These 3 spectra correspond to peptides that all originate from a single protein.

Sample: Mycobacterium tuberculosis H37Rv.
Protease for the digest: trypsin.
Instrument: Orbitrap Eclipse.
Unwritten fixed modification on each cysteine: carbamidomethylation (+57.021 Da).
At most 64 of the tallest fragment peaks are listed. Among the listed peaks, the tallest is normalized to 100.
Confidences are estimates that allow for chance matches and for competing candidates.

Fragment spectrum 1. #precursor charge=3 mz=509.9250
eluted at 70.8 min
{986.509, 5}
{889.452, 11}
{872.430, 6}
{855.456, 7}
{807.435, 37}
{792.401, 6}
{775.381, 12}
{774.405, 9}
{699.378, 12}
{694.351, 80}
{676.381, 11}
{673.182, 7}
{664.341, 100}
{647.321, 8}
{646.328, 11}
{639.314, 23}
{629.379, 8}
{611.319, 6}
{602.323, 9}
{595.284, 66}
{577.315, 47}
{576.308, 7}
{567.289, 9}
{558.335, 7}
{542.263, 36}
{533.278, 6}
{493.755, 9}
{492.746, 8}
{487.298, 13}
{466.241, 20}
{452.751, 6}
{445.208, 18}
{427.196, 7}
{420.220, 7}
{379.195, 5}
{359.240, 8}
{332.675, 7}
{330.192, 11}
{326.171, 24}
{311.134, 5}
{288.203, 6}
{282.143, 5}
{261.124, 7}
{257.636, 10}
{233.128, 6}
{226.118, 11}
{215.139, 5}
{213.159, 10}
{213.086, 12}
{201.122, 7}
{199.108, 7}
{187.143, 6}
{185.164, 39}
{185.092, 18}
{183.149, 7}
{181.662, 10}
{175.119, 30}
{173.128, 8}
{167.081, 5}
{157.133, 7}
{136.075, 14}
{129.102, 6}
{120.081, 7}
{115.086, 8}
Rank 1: YPPSPPPQPTQYR (confidence 99%)
Fragment annotation: imm Y 136.08, y1 175.12, a2 233.13, b2 261.12, internal PPS 282.14, y5 2+ 332.68, internal PPSP 379.20, b4-H2O 427.20, b4 445.21, y3 466.24, y8 2+ 493.76, y9-H2O 2+ 533.28, b5 542.26, y4 567.29, a6 611.32, b6 639.31, y5-H2O 646.33, y5-NH3 647.32, y5 664.34, y6-NH3 775.38, y6 792.40, y7-NH3 872.43, y7 889.45, y8 986.51
Likely also present: DPLVEYQR/2 at m/z 510.26, with b2 213.09, b3 326.17, y4 595.28, y5 694.35, y6 807.44

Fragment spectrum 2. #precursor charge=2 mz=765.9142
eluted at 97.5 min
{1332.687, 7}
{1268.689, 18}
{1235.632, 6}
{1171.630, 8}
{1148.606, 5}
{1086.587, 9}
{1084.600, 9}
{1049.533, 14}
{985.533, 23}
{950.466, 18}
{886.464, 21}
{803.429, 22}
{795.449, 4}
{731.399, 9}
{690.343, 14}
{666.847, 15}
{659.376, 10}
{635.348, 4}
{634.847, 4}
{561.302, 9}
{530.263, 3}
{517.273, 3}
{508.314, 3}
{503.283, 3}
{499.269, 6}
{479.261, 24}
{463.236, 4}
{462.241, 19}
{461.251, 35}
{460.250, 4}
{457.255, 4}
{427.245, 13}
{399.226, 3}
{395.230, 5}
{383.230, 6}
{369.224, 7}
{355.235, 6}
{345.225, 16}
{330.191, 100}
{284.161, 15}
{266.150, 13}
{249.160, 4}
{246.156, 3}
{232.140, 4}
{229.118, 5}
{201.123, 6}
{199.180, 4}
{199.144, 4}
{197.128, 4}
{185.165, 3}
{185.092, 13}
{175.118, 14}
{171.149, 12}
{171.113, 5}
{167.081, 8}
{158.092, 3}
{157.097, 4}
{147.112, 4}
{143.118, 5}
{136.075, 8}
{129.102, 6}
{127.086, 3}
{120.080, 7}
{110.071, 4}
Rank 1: VVPSVVM(+15.99)LETDLGR (confidence 99%)
Fragment annotation: y1-NH3 158.09, a2 171.15, y1 175.12, b2 199.14, y2 232.14, internal VPS-H2O 266.15, internal VPS 284.16, y3 345.23, a4 355.24, b4 383.23, y4 460.25, internal PSVVM(+15.99) 530.26, y5 561.30, y12-CH4SO 2+ 634.85, y12-CH4SO 2+ 13C 635.35, y12 2+ 666.85, y6 690.34, y7 803.43, y8-CH4SO 886.46, y8 950.47, y9-CH4SO 985.53, y9 1049.53, y10-CH4SO 1084.60, y10 1148.61, y11-CH4SO 1171.63, y11 1235.63, y12-CH4SO 1268.69, y12 1332.69

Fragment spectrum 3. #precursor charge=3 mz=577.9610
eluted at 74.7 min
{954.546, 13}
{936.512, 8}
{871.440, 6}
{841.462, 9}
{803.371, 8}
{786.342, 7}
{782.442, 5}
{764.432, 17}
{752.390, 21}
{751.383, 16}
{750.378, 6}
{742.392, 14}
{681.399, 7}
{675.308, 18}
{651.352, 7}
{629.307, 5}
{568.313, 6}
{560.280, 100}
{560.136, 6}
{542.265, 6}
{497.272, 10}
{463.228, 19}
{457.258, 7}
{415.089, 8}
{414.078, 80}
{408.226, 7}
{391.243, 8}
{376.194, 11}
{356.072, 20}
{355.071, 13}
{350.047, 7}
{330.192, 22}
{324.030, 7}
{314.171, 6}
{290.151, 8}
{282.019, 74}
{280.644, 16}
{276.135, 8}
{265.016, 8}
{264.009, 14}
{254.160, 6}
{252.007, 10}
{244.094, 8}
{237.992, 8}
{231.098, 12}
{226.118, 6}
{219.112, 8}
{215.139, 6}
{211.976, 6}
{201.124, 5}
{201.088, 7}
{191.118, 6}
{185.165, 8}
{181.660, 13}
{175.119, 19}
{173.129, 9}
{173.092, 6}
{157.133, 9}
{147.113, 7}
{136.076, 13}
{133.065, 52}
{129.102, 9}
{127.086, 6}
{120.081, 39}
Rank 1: APGATVALTFQDPSGGSR (confidence 99%)
Fragment annotation: imm F 120.08, y1 175.12, b3 226.12, y6 2+ 280.64, y4 376.19, y5 463.23, b6 497.27, y6-H2O 542.27, y6 560.28, b7 568.31, y7 675.31, b8 681.40, b9-H2O 764.43, b9 782.44, y8-NH3 786.34, y8 803.37

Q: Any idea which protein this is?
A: Serine protease PepD (pepD, O53896).

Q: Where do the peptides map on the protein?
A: YPPSPPPQPTQYR (53-65), VVPSVVMLETDLGR (163-176), APGATVALTFQDPSGGSR (436-453).

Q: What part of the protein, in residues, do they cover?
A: Out of 464 residues, 45; that is 10%.